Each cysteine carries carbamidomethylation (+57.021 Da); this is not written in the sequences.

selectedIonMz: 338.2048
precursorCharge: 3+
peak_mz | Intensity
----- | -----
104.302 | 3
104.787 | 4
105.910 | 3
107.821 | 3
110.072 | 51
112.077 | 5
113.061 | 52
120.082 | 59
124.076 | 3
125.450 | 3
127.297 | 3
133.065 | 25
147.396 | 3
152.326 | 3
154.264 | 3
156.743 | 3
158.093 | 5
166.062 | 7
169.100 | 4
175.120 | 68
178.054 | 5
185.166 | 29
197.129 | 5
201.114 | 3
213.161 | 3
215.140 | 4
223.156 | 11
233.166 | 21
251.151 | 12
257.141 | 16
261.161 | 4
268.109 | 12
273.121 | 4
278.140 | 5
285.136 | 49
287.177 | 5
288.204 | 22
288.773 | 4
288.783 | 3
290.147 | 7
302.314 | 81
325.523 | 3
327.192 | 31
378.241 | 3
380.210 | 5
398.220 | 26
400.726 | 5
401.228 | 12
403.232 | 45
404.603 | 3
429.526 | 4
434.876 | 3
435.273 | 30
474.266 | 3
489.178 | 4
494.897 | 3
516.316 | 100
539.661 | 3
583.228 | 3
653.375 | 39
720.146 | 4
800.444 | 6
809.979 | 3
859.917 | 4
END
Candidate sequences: {"VLFHLLDR": "99%"}
PTMs: none; Formula: C48H77N13O11; Error: +5.9 ppm; Cleavages seen: 6 of 7; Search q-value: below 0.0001; From protein: Protein MON2 homolog (MON2, A0AAA9T6Y7); Neutral mass: 1011.593 Da
Fragment ions: 175.120: y1 +R | 290.147: y2 +D | 403.232: y3 +L | 516.316: y4 +L | 653.375: y5 +H | 327.192: y5^2 | 800.444: y6 +F | 400.726: y6^2 | 213.161: b2 +VL | 158.093: y1-NH3 | 273.121: y2-NH3 | 185.166: a2 | 223.156: internal HL-CO | 233.166: internal LF-CO | 251.151: internal HL | 257.141: internal FH-CO | 261.161: internal LF | 285.136: internal FH | 398.220: internal LFH | 110.072: immonium H | 120.082: immonium F

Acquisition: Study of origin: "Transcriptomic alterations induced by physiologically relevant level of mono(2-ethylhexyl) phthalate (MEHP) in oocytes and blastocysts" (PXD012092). Organism(s): Bos taurus. Sample details: material: in vitro matured oocytes (pool of 200). Proteins were proteolysed with trypsin. Instrument = Q Exactive.